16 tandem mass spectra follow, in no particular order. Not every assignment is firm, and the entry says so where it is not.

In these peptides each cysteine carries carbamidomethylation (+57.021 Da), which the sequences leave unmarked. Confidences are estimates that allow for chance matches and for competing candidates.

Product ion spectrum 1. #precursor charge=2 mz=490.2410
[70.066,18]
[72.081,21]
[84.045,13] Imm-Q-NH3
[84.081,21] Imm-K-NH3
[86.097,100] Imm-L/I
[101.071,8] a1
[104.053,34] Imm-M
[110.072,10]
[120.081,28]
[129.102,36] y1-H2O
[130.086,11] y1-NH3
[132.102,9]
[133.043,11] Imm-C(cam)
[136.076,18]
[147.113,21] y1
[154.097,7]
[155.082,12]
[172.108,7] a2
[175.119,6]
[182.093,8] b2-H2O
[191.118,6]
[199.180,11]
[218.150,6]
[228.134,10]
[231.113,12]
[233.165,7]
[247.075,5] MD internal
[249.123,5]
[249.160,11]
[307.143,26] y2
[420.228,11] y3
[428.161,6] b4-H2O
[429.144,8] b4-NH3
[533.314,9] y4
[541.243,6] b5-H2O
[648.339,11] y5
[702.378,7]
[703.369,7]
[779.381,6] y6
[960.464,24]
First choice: QAMDLLCK as its M+1 isotope [highly likely]
Share of listed intensity explained: 60%; Residues whose order the peaks leave open: Q1-A2

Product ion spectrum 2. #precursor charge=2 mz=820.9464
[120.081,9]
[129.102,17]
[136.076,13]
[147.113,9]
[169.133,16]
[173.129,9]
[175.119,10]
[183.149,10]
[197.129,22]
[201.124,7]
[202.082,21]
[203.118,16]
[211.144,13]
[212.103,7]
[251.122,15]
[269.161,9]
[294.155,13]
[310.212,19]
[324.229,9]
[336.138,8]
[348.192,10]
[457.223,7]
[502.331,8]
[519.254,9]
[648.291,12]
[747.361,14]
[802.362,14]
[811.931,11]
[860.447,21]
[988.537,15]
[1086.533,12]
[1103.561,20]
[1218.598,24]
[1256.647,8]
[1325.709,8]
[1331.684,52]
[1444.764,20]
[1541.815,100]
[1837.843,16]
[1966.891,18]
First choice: unknown

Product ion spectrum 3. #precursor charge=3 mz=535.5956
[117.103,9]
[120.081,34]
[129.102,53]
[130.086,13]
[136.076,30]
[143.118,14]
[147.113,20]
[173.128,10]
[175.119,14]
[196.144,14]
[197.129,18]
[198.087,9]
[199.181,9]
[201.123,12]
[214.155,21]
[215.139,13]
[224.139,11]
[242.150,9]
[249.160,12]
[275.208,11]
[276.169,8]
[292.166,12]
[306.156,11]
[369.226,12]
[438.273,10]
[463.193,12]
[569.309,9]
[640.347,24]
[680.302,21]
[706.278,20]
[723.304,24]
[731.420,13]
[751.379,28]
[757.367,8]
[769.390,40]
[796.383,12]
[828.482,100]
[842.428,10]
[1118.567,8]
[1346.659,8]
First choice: no confident match

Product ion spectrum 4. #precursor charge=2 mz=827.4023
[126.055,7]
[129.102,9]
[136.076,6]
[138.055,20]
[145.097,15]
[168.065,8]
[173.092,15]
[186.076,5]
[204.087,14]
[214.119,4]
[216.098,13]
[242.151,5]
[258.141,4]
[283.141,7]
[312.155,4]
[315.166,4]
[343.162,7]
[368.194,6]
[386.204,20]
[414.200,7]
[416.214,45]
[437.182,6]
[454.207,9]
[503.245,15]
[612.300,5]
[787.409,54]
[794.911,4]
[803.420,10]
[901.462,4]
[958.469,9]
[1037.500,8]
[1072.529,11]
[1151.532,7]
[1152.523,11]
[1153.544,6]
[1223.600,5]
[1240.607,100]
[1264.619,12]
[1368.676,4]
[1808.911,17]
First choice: unknown

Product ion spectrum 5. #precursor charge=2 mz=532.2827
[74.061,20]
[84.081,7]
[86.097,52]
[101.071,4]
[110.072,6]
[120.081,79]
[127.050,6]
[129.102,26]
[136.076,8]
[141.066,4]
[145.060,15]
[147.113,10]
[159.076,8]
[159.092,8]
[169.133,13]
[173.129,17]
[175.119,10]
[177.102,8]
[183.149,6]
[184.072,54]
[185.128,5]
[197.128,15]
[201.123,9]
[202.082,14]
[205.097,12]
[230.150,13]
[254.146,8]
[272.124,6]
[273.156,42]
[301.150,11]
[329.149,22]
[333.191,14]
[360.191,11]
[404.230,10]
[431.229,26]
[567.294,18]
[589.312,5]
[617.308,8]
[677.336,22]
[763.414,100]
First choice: not identified

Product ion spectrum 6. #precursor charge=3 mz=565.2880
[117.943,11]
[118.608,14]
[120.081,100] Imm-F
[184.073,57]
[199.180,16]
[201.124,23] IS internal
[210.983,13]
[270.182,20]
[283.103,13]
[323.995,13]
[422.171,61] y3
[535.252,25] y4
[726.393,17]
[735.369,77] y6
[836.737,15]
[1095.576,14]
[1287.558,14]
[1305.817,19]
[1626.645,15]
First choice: GNDLAEVFISLLCDK [about even]

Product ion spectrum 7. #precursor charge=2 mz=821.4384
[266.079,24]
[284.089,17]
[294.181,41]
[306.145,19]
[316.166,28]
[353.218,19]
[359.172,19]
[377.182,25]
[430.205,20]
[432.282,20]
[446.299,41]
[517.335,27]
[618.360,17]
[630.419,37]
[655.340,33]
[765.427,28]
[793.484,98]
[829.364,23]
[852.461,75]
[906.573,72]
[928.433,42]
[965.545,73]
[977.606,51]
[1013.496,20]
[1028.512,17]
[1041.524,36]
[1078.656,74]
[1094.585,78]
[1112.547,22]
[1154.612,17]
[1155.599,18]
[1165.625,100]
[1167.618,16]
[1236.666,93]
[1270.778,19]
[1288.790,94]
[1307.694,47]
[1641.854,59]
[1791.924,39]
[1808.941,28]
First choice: unassigned

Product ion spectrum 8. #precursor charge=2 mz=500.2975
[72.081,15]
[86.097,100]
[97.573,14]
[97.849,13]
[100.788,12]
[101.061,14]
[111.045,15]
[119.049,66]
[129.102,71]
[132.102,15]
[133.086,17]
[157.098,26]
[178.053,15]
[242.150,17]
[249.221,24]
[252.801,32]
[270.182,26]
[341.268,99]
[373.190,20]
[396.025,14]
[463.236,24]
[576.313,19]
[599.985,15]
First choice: no reliable match

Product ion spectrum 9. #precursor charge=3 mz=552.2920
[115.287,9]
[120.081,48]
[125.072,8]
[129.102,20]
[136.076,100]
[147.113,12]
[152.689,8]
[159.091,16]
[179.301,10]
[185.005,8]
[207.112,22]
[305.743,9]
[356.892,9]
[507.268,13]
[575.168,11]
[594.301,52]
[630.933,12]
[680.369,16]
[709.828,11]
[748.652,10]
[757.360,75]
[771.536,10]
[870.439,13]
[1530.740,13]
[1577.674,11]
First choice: no confident match

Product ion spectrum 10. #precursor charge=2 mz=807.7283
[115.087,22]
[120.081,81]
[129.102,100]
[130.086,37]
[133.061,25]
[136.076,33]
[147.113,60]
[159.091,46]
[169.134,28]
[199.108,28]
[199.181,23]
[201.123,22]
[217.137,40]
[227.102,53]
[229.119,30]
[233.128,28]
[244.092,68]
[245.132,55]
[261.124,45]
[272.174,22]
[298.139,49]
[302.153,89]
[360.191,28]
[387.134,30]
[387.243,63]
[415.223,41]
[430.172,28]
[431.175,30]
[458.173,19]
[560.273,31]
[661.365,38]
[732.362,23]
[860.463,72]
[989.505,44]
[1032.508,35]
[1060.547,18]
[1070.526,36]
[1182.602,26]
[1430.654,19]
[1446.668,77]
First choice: unassigned

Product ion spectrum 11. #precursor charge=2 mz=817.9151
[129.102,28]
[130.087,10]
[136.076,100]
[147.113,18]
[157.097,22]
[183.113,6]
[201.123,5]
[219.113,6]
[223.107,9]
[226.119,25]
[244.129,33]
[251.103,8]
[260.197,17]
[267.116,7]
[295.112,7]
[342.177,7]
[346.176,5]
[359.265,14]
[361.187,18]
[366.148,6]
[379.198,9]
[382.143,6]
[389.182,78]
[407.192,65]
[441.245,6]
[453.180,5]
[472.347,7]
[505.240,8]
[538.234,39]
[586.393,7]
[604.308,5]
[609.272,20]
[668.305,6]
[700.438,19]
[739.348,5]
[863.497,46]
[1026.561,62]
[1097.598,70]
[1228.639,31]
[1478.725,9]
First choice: unknown

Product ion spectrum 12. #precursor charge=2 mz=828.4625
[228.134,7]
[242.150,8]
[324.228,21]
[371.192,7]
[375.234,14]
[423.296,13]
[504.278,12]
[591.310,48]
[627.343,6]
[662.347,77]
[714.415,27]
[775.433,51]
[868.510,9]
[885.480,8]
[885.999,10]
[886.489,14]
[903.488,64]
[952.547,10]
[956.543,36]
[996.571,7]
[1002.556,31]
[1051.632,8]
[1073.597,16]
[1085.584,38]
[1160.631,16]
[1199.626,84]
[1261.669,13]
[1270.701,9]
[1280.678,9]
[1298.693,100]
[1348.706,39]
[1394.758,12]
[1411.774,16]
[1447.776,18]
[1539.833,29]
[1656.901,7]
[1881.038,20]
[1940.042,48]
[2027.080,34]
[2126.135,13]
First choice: no confident match

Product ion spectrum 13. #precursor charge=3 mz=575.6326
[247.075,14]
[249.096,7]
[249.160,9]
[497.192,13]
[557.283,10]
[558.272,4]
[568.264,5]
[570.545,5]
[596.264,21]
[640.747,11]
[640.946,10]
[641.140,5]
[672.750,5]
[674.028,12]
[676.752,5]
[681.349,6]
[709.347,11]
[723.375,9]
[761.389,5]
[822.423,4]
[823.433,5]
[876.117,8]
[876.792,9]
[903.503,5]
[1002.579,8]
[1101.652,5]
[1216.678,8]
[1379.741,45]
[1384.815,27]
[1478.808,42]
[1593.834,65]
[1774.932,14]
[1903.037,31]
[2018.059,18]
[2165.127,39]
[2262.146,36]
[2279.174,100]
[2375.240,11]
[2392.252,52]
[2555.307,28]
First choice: no peptide assigned

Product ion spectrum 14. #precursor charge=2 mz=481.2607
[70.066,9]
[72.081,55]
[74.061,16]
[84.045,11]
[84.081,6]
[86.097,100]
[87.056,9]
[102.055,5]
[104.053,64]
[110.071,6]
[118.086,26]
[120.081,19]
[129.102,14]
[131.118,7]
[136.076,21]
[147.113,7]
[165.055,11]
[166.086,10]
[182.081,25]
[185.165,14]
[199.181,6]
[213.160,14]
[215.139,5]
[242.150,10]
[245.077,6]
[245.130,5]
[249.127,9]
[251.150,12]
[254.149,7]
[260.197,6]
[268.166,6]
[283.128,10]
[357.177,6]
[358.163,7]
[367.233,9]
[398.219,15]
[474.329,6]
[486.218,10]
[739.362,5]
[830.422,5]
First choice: not identified

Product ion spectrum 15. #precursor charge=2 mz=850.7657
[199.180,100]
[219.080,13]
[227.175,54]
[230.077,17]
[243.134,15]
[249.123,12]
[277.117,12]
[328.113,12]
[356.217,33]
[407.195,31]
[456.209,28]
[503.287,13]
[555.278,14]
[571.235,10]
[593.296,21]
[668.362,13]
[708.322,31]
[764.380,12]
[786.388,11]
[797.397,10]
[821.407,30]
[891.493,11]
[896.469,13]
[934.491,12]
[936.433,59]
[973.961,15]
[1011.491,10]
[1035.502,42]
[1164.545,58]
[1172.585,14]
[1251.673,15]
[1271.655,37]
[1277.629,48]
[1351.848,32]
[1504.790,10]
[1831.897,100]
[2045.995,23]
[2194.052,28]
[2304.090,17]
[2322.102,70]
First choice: not identified

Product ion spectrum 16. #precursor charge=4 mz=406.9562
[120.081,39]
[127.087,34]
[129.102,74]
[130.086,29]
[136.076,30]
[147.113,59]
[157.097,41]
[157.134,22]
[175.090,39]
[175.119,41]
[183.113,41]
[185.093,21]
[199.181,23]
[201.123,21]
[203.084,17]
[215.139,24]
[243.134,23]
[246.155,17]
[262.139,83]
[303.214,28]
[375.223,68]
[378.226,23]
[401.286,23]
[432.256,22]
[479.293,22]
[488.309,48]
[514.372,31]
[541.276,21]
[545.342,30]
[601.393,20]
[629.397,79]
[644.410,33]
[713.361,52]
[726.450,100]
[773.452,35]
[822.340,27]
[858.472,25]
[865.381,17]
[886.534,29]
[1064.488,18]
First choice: none found

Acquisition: Origin (species): Nematostella vectensis. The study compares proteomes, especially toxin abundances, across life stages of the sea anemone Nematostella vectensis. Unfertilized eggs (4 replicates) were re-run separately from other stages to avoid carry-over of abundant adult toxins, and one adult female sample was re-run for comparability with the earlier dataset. The digestion used trypsin. Recorded on Q Exactive. Fragments with a clear isotope pattern were recalculated as singly charged ions.